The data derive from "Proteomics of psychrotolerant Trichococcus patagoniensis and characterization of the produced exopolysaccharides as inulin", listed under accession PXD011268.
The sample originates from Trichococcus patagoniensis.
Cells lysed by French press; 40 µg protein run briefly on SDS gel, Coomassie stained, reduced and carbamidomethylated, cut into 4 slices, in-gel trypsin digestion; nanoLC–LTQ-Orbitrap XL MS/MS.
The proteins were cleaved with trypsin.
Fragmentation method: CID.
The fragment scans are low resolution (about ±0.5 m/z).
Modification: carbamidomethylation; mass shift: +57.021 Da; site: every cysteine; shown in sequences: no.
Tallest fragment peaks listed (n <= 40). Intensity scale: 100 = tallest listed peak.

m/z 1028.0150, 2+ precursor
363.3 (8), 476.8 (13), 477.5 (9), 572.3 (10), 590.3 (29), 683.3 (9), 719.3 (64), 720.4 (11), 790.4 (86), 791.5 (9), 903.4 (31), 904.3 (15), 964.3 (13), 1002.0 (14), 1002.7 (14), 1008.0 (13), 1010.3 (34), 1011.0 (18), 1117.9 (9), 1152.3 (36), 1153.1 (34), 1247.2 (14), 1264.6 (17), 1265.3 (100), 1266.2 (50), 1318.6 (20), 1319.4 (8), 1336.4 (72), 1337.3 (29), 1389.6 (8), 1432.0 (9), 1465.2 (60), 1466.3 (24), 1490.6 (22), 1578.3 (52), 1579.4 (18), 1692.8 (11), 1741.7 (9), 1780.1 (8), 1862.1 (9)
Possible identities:
* AFFAQTEEEVLAELNSTR	firm, 99%
PTMs: none
Molecular formula: C90H139N23O32
Precursor mass error: +9.6 ppm
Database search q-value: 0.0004
Protein match: P-type Ca(2+) transporter (C8U37_10563, A0A2T5IMW7)
Organism: Trichococcus patagoniensis
Order not shown by the fragments: A1-Q5, L14-N15, S16-R18
Matched peaks: 363.3: y3+, 590.3: y5+, 719.3: y6+, 790.4: y7+, 903.4: y8+, 1002.7: y9+, 1389.6: y12+, 1490.6: y13+, 1152.3: b10+, 1265.3: b11+, 1336.4: b12+, 1692.8: b15+, 572.3: y5-H2O+, 1318.6: b12-H2O+, 720.4: y6+ isotope, 791.5: y7+ isotope, 904.3: y8+ isotope, 1266.2: b11+ isotope, 1337.3: b12+ isotope